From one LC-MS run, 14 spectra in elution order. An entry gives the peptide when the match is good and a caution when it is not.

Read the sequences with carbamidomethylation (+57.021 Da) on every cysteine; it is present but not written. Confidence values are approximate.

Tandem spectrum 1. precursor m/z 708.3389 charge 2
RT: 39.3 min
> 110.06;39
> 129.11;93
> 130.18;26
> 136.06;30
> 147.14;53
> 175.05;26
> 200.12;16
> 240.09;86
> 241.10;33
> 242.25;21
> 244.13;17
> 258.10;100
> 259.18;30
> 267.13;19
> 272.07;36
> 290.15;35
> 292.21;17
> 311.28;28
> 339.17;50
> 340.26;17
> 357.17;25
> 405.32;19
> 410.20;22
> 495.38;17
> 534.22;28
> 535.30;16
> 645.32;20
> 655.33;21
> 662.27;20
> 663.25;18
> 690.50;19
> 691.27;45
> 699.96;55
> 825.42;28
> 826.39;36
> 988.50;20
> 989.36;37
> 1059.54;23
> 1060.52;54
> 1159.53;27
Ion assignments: b2 = 258.10 | y1-H2O = 129.11 | b2-H2O = 240.09 | y1 = 147.14 | b3-H2O = 339.17 | y2 = 290.15 | imm Y = 136.06 | y6 = 825.42 | y4 = 534.22 | b3 = 357.17 | y8 = 1059.54 | b4-H2O = 410.20 | y7 = 988.50 | y5 = 662.27 | y5-NH3 = 645.32 | y3 = 405.32
Proposed peptide: EQVAYYKEDE[Methyl]K (90%)
Mods: methylation on E10
Calculated monoisotopic mass: 1414.6616 Da
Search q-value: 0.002
Observed mass: 1414.663 Da

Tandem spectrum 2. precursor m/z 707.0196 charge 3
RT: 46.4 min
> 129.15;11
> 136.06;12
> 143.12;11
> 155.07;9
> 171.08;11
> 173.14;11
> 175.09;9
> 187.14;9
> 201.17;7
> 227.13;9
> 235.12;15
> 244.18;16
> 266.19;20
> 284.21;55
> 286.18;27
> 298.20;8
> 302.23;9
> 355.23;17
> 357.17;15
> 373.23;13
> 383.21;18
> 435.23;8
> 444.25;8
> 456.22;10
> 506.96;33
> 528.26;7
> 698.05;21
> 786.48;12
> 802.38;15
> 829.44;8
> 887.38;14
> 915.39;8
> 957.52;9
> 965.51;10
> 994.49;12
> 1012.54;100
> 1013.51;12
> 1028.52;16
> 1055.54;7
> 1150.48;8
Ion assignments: nothing assigned
Proposed peptide: not identified
Observed mass: 2118.037 Da

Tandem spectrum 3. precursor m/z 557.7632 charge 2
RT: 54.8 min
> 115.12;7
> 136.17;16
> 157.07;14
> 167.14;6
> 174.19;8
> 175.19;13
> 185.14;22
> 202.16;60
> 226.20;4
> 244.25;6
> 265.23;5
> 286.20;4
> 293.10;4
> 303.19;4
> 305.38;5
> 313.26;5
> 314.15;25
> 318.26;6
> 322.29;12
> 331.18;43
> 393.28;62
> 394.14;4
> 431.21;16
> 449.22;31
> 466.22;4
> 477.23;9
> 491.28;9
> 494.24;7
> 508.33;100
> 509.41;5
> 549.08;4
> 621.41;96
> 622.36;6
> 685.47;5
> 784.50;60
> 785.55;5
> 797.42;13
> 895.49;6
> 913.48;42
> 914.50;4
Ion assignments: y4 = 508.33 | y5 = 621.41 | y3 = 393.28 | b2 = 202.16 | y6 = 784.50 | b3 = 331.18 | y7 = 913.48 | b3-NH3 = 314.15 | b2-NH3 = 185.14 | imm Y = 136.17 | y1 = 175.19 | y2 = 322.29 | b4-NH3 = 477.23 | y4-NH3 = 491.28 | a2 = 174.19 | b4 = 494.24 | y7-H2O = 895.49 | y5 iso1 = 622.36 | y6 iso1 = 785.55 | y4 iso1 = 509.41 | y2-NH3 = 305.38 | b3-H2O = 313.26 | a3 = 303.19 | y7 iso1 = 914.50 | a4 = 466.22 | y3 iso1 = 394.14
Proposed peptide: SNEYLN[Deamidated]AFR (99%)
Mods: deamidation on N6
Calculated monoisotopic mass: 1113.5091 Da
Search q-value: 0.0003
Observed mass: 1113.512 Da

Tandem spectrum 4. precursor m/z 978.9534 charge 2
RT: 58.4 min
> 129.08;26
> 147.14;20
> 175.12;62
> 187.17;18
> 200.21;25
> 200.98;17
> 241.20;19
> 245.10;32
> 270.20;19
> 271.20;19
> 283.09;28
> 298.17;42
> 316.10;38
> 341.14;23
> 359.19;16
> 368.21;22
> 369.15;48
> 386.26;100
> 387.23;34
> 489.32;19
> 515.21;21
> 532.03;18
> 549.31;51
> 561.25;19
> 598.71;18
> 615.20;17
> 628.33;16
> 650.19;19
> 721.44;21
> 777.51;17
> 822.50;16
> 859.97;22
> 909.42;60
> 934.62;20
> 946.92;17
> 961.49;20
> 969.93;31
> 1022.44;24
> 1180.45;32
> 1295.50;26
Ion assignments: y3 = 386.26 | y1 = 175.12 | y8 = 909.42 | y4 = 549.31 | b4-H2O = 369.15 | b3-H2O = 298.17 | b3 = 316.10 | y11 = 1180.45 | b2 = 245.10 | p-H2O 2+ = 969.93 | y12 = 1295.50 | y9 = 1022.44 | y3-H2O = 368.21 | b5 = 515.21 | y6 = 721.44 | y5 = 650.19 | y2-H2O = 271.20 | y7 = 822.50 | a4 = 359.19
Proposed peptide: EDAAQFN[Deamidated]GTLSTATYPNR (98%)
Mods: deamidation on N7
Calculated monoisotopic mass: 1955.8861 Da
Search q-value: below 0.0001
Observed mass: 1955.892 Da

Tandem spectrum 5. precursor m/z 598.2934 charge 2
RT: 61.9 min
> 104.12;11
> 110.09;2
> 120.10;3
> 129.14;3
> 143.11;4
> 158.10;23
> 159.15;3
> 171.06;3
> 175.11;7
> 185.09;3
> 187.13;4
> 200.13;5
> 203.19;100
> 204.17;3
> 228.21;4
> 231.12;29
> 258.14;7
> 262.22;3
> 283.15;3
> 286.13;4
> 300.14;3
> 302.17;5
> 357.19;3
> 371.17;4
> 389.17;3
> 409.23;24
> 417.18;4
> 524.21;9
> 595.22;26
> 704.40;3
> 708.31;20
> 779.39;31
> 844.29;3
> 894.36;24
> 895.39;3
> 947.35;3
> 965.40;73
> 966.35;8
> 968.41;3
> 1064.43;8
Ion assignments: a2 = 203.19 | y9 = 965.40 | y7 = 779.39 | b2 = 231.12 | y5 = 595.22 | y8 = 894.36 | y3 = 409.23 | y1-NH3 = 158.10 | y6 = 708.31 | y4 = 524.21 | y9 iso1 = 966.35 | y10 = 1064.43 | y1 = 175.11 | b3 = 302.17 | b4 = 417.18 | y2 = 262.22 | imm F = 120.10 | y8 iso1 = 895.39 | y9-H2O = 947.35 | a4 = 389.17
Proposed peptide: MVADALADFSR (99%)
Mods: none
Calculated monoisotopic mass: 1194.5703 Da
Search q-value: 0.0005
Observed mass: 1194.572 Da

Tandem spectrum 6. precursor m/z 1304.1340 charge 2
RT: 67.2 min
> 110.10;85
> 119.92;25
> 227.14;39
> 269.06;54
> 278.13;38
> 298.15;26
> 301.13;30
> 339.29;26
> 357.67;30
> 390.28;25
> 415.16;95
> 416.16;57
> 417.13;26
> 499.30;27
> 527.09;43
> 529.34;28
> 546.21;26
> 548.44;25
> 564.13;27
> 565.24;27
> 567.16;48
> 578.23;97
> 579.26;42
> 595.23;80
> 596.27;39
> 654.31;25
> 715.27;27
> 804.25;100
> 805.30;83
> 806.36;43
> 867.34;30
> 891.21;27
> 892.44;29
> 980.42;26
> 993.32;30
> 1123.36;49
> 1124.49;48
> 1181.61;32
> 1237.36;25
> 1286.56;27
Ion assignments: y6 = 804.25 | y4 = 578.23 | y3 = 415.16 | imm H = 110.10 | b6 = 595.23 | y9 = 1123.36 | y4 iso1 = 579.26 | b6 iso1 = 596.27 | y2 = 278.13 | b9 = 867.34 | y7 = 891.21 | b10 = 980.42 | a7 = 654.31
Proposed peptide: FVGPGHSQGINLYLMTSPEYHMK via the M+1 peak (90%)
Mods: none
Calculated monoisotopic mass: 2605.2458 Da
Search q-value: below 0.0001
Observed mass: 2606.253 Da (M+1 peak)

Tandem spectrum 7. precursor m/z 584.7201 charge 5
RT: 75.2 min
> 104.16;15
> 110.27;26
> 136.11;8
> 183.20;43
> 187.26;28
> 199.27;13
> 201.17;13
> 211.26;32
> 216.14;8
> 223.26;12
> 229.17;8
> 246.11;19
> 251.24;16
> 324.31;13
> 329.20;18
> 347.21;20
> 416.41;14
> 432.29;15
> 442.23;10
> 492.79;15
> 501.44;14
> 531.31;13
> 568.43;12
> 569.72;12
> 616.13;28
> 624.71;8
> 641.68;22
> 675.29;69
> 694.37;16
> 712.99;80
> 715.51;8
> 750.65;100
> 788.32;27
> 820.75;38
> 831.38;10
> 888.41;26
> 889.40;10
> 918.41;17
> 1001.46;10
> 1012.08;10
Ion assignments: y21 3+ = 750.65 | y20 3+ = 712.99 | y19 3+ = 675.29 | y23 3+ = 820.75 | y22 3+ or y15-H2O 2+ = 788.32 | y8 = 888.41 | y18 3+ = 641.68 | b3 = 347.21 | b2 = 246.11 | b3-H2O = 329.20 | y6 = 694.37 | y4 = 432.29 | y9 2+ = 501.44 | y7 2+ = 416.41 | y5 = 531.31 | y19 2+ = 1012.08 | y8 iso1 = 889.40 | y9 = 1001.46 | y7 = 831.38 | b4-H2O = 442.23 | imm Y = 136.11 | b2-NH3 = 229.17
Proposed peptide: MNTLPIILTGDRPTGSLHLGHYVGSLR via the M+1 peak (99%)
Mods: none
Calculated monoisotopic mass: 2917.5596 Da
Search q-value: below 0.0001
Observed mass: 2918.564 Da (M+1 peak)

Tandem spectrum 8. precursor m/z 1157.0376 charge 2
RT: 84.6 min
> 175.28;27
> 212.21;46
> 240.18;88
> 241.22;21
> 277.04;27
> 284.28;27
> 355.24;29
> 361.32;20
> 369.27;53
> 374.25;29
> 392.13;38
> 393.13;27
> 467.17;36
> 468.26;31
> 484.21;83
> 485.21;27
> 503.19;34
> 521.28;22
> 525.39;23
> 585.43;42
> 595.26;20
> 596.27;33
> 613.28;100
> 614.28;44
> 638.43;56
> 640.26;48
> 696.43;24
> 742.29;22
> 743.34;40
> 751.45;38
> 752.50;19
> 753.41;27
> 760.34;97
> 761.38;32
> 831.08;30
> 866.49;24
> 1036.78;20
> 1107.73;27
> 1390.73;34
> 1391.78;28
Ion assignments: b5 = 613.28 | b6 = 760.34 | b2 = 240.18 | b4 = 484.21 | y5 = 638.43 | b3 = 369.27 | a2 = 212.21 | b5 iso1 = 614.28 | b6-NH3 = 743.34 | y6 = 751.45 | b4-NH3 = 467.17 | y13 = 1390.73 | b5-NH3 = 596.27 | b6 iso1 = 761.38 | y13 iso1 = 1391.78 | y10 = 1107.73 | b4 iso1 = 485.21 | y7 = 866.49 | b6-H2O = 742.29 | y3 = 361.32 | y9 = 1036.78 | b5-H2O = 595.26 | y6 iso1 = 752.50
Proposed peptide: [Delta:H(2)C(2)]-VNEDEM[Oxidation]YPGEAGIDIYNLTK (90%)
Mods: an acetaldehyde adduct on the N-terminus and oxidation on M6
Calculated monoisotopic mass: 2312.0518 Da
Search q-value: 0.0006
Observed mass: 2312.061 Da

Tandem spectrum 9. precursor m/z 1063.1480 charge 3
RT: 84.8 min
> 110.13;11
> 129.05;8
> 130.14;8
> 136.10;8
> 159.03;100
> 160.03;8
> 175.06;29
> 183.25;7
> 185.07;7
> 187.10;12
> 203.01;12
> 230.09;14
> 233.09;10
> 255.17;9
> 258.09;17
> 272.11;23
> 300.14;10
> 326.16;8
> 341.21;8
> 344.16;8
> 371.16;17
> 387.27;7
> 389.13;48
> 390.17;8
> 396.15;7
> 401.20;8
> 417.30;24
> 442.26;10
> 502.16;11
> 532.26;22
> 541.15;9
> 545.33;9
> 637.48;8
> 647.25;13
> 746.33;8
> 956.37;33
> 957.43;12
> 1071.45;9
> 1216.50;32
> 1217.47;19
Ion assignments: imm W = 159.03 | b3 = 389.13 | y8 = 956.37 | y10 = 1216.50 | y1 = 175.06 | y3 = 417.30 | y4 = 532.26 | y10 iso1 = 1217.47 | b3-H2O = 371.16 | y5 = 647.25 | y8 iso1 = 957.43 | b2 = 203.01 | b4 = 502.16 | imm H = 110.13 | a5 = 545.33 | y19 2+ = 1071.45 | y6 = 746.33 | imm Y = 136.10 | b3 iso1 = 390.17 | b2-H2O = 185.07
Proposed peptide: MAWLATQEN[Deamidated]GDAADHEETPYPLVDDLER (70%); alternatively MAWLATQENGDAADHEETPYPLVDDLER via the M+1 peak (15%); alternatively none of these (15%)
A deamidated peptide is hard to tell from a heavier isotope of the unmodified one.
Observed mass: 3186.422 Da

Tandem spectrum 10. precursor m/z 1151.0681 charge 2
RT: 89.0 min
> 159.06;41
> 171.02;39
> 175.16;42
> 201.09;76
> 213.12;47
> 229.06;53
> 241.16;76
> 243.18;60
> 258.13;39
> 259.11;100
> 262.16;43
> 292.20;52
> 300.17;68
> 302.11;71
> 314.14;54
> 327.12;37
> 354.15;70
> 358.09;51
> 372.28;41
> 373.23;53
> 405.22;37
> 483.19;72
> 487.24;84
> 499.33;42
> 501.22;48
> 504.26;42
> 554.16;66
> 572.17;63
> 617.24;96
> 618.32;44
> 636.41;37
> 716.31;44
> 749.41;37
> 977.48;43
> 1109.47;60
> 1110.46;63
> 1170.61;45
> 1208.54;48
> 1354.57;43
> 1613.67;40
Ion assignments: y5 = 617.24 | b3 = 302.11 | y9 = 1109.47 | b4 = 373.23 | y10 = 1208.54 | y5 iso1 = 618.32 | y6 = 716.31 | b12 = 1354.57 | y2 = 262.16 | y1 = 175.16 | imm W = 159.06 | b2 = 171.02
Proposed peptide: GIMAWEPGHLVYMVVPEESR via the M+1 peak (99%)
Mods: none
Calculated monoisotopic mass: 2299.1129 Da
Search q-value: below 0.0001
Observed mass: 2300.122 Da (M+1 peak)

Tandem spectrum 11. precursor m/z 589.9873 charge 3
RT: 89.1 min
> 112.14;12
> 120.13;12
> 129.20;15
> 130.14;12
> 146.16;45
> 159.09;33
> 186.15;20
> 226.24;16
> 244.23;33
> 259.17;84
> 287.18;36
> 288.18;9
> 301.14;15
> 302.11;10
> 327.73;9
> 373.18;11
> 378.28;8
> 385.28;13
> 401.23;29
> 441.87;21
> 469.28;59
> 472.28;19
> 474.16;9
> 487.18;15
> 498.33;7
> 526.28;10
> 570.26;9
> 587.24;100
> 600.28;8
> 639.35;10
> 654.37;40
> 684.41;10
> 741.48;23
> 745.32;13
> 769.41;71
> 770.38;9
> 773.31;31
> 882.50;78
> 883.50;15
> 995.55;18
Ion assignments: b5 = 587.24 | a2 = 259.17 | y8 = 882.50 | y7 = 769.41 | y4 = 469.28 | y6 = 654.37 | b2 = 287.18 | y2 = 244.23 | imm W = 159.09 | b6 = 773.31 | b3 = 401.23 | y13 2+ = 741.48 | y8 2+ = 441.87 | b4 = 472.28 | y9 = 995.55 | y2-H2O or y4-H2O 2+ = 226.24 | y8 iso1 = 883.50 | y7 2+ = 385.28 | a6 = 745.32 | a1 = 112.14 | imm F = 120.13 | a3 = 373.18 | y12 2+ = 684.41 | y6 2+ = 327.73 | y7 iso1 = 770.38 | b5-NH3 = 570.26 | b6-H2O 2+ = 378.28 | y9 2+ = 498.33
Proposed peptide: [Delta:H(2)C(2)]-IFNADWIIDGKPQPK (90%)
Mods: an acetaldehyde adduct on the N-terminus
Calculated monoisotopic mass: 1766.9356 Da
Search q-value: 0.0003
Observed mass: 1766.940 Da

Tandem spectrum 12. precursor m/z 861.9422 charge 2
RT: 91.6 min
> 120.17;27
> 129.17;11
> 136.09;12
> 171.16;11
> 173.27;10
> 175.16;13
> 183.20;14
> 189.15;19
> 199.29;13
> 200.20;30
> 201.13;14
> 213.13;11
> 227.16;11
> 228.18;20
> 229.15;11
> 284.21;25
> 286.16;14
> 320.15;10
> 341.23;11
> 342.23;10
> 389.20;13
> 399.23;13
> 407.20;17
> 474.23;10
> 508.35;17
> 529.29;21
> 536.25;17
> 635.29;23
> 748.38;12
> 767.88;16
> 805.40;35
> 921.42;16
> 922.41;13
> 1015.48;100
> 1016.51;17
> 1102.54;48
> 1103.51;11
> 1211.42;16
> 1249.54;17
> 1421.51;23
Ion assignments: y9 = 1015.48 | y10 = 1102.54 | y7 or b8 = 805.40 | imm F = 120.17 | b3-H2O = 284.21 | y5 = 635.29 | b2 = 189.15 | y3 = 407.20 | y11 = 1249.54 | y4 = 536.25 | y9 iso1 = 1016.51 | y9 2+ = 508.35 | y14 2+ = 767.88 | y1 = 175.16 | a4 or y3-H2O = 389.20 | b4-H2O = 399.23 | y6 = 748.38 | b2-H2O = 171.16 | y10 iso1 = 1103.51 | b5 = 474.23
Proposed peptide: TSIN[Deamidated]GFSPLGLVEMTR (95%)
Mods: deamidation on N4
Calculated monoisotopic mass: 1721.8658 Da
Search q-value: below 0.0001
Observed mass: 1721.870 Da

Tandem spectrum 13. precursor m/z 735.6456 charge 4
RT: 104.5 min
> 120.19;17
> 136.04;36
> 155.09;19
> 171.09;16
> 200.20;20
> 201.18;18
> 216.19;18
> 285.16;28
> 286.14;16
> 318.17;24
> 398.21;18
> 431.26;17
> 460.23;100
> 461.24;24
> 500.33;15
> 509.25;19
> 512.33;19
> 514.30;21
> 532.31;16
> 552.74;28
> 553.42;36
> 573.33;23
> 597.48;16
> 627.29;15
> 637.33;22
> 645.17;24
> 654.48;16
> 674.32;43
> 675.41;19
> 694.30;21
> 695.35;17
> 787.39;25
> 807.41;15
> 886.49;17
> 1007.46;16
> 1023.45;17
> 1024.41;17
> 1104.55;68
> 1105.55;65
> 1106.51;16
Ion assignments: y4 = 460.23 | y10 = 1104.55 | y6 = 674.32 | imm Y = 136.04 | y10 2+ = 552.74 | y7 = 787.39 | y4 iso1 = 461.24 | y5 = 573.33 | b6 = 637.33 | b7 = 694.30 | b5 = 509.25 | y6 iso1 = 675.41 | b10 2+ = 512.33 | b10 = 1023.45 | y9 = 1007.46 | b12 2+ = 597.48 | b8 = 807.41
Proposed peptide: GHSNIQGLTDLGLLSQSLPGYLTLPSEK via the M+1 peak (90%)
Mods: none
Calculated monoisotopic mass: 2937.5448 Da
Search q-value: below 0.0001
Observed mass: 2938.553 Da (M+1 peak)

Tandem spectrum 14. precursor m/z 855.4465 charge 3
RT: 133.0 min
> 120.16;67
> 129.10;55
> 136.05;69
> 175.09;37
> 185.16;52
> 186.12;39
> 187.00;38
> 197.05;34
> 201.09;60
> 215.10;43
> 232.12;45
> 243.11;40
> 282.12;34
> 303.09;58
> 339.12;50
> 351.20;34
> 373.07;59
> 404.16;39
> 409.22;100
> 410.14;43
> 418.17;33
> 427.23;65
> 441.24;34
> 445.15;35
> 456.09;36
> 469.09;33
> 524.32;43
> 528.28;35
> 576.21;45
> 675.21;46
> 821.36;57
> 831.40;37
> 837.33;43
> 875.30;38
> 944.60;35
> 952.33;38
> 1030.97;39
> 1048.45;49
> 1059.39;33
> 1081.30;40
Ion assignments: imm F = 120.16 | b2 = 201.09 | y2 = 303.09 | b18 2+ = 1030.97 | y1 = 175.09 | y16 2+ = 944.60 | y18 2+ = 1059.39
Proposed peptide: LSVFDNLM[Oxidation]AVLQIRDDLTAEQR via the M+1 peak (30%); alternatively none of these (70%)
Observed mass: 2563.318 Da (M+1 peak)

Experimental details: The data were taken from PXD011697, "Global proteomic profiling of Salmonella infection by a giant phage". The sample under study is from Salmonella phage SPN3US. Experimental condition: material: cells; medium: M9CA medium with glucose. Proteins were digested with trypsin. Analysis was carried out on Orbitrap Fusion Lumos. Fragment m/z values are accurate only to about 0.5.